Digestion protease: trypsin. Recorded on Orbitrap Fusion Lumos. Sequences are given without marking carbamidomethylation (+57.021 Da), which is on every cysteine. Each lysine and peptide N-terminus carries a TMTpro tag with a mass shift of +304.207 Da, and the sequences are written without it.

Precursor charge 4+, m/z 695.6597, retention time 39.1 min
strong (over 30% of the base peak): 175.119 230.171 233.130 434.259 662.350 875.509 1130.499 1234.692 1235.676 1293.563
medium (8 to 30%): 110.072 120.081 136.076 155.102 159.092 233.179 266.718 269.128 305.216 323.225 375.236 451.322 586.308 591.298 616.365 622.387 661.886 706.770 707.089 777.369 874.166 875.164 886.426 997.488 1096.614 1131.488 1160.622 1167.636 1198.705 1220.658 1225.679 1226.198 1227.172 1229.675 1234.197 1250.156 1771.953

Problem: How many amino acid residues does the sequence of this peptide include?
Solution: Its length is 16 residues.

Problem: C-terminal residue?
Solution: Arginine (R)

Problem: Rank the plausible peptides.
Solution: EYLTKVDKLDASESLR, confident, 99%

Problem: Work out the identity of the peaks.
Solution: 662.350 y6, 175.119 y1, 434.259 b1, 136.076 Imm-Y, 305.216 whole tag, 375.236 y3, 661.886 y9^2+, 777.369 y7, 622.387 b5^2+, 706.770 b10^3+

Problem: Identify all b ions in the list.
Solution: b1, b5 and b10.

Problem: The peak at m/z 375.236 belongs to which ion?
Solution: The annotation at m/z 375.236 is y3, which stands for the last 3 residues (SLR), charge 1+.

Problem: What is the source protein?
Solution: Clathrin heavy chain 1 (Cltc, Q68FD5), residues 1605 to 1620 (other genes whose proteins hold it: 1).

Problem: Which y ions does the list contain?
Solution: y1, y3, y6, y7 and y9.